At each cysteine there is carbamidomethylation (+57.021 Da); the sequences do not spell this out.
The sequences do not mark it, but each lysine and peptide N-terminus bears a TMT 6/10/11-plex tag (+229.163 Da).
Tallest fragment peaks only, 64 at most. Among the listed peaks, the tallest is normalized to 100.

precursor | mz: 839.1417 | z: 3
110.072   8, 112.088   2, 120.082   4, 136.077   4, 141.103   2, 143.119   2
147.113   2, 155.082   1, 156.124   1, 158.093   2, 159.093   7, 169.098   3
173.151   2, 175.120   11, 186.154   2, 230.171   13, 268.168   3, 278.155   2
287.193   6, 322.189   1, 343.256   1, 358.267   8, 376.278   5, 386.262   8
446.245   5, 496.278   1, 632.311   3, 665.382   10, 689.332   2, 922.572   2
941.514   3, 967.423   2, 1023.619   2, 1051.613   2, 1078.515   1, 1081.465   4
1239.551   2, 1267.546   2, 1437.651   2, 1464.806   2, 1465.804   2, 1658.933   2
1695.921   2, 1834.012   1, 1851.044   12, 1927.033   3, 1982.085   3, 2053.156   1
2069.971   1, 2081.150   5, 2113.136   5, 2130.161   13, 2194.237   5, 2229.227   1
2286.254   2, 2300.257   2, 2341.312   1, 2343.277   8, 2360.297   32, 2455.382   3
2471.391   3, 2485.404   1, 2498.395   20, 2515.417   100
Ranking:
1) GVPSPVREPEKTDMVIFR: very high
Modified residues: only the fixed ones | Calculated mass: 2514.4034 Da | Precursor error: -0.1 ppm | Bond coverage: 9 of 17 | Species: Cupriavidus necator | Order not fixed by the main ion series: P3-R7, P9-D13
Ions assigned: 2515.42 -> prec | 230.17 -> intact tag | 2130.16 -> y16 | 1851.04 -> b13 | 175.12 -> y1 | 665.38 -> y5 | 386.26 -> b2 | 358.27 -> a2 | 287.19 -> b1 | 2081.15 -> b15 | 2194.24 -> b16 | 2113.14 -> y16-NH3 | 120.08 -> imm F | 1982.09 -> b14 | 1465.80 -> y10 isotope | 1023.62 -> a8 | 1464.81 -> y10 | 922.57 -> b7 | 1051.61 -> b8 | 158.09 -> y1-NH3 | 112.09 -> imm R-NH3 | 1834.01 -> b13-NH3 | 2053.16 -> a15 | 2229.23 -> y17 | 322.19 -> y2 | 2341.31 -> b17

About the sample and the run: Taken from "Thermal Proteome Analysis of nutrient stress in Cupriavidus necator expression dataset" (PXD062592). The sample comes from Cupriavidus necator H16. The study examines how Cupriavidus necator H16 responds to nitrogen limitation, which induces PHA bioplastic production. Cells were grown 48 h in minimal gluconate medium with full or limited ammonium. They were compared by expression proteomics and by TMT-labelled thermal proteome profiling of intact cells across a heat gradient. Experimental condition: strain: H16; material: cells. Cleavage enzyme: trypsin. Instrument for these spectra: Q Exactive. Where isotope peaks gave a fragment's charge, it was converted to its singly charged m/z.